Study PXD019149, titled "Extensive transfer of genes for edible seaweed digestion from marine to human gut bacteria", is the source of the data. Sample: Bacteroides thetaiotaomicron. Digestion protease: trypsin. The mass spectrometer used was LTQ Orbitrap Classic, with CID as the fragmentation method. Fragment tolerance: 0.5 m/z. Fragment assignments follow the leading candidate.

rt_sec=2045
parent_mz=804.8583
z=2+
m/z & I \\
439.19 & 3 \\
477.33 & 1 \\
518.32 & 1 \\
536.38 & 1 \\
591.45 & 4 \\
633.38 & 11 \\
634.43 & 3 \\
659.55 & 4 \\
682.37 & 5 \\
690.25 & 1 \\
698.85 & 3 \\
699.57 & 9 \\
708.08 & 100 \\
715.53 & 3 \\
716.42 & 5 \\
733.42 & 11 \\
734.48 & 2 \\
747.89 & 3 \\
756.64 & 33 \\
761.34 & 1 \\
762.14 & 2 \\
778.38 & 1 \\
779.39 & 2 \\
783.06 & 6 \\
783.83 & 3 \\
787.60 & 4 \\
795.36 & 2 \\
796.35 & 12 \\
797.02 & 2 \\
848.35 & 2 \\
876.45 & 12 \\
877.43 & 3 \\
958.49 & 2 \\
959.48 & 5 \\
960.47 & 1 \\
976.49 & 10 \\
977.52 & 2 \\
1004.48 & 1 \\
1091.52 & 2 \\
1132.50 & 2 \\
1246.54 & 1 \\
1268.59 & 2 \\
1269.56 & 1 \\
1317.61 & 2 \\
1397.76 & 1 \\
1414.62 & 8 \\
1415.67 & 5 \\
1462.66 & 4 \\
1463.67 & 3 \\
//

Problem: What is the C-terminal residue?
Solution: Lysine (K).

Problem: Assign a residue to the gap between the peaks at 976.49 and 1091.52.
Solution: The gap amounts to 115.03; the matching residue is aspartate (D) at residue mass 115.03.

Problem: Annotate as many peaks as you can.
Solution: {"477.33": "y4", "518.32": "b5", "633.38": "b6", "634.43": "b6 M+1", "659.55": "y11 2+", "698.85": "y12-H2O 2+", "708.08": "y12 2+", "715.53": "y6-H2O", "716.42": "y6-NH3", "733.42": "y6", "734.48": "y6 M+1", "756.64": "y13 2+", "876.45": "b8", "877.43": "b8 M+1", "958.49": "y8-H2O", "959.48": "y8-NH3", "960.47": "y8-NH3 M+1", "976.49": "y8", "977.52": "y8 M+1", "1004.48": "b9", "1091.52": "y9", "1132.50": "b10", "1317.61": "y11", "1414.62": "y12", "1415.67": "y12 M+1", "1462.66": "b13", "1463.67": "b13 M+1"}

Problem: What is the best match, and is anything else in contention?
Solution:
#1 PPPPEDQDQQNTDK, 0.99

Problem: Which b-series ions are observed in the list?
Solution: b5, b6, b8, b9, b10 and b13.

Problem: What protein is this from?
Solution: Biopolymer transport protein ExbD/TolR (BatF92_33550, A0A139JTP0), residues 44 to 57.

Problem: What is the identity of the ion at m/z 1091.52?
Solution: Peak m/z 1091.52 -> y9: the last 9 residues (DQDQQNTDK), charge 1+.